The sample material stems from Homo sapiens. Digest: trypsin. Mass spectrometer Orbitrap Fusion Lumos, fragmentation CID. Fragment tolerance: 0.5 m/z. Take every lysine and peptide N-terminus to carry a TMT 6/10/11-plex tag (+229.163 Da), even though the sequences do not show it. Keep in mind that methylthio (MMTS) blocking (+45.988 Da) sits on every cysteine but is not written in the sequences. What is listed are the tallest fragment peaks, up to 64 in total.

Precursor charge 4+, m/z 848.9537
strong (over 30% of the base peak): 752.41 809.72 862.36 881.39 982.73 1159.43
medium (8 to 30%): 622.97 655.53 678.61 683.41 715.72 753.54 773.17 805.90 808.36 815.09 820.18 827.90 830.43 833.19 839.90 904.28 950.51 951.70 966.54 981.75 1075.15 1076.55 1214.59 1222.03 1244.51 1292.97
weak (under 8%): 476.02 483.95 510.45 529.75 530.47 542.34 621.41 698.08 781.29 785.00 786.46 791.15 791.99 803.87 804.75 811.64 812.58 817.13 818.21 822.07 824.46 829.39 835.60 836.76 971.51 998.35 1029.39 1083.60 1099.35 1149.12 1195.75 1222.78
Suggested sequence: GPTGPIGPP(ox)GPAGQP(ox)GDKGEGGAPGLP(ox)GIAGPR (very low, 20%) / GPTGPIGPP(ox)GPAGQPGDKGEGGAP(ox)GLP(ox)GIAGPR (very low, 10%)
Fragment annotation for the leading candidate:
542.34,b4
621.41,b5-H2O
622.97,b12++
655.53,y19+++
683.41,y7
752.41,b6
753.54,b6 isotope
773.17,y23+++
839.90,y16++
862.36,y26+++
881.39,y27+++
950.51,y10
982.73,y19++
1075.15,y21++
1076.55,b10
1149.12,b21-H2O++
1159.43,y23++
1222.03,b23++
1244.51,b12 or y25++
1292.97,y26++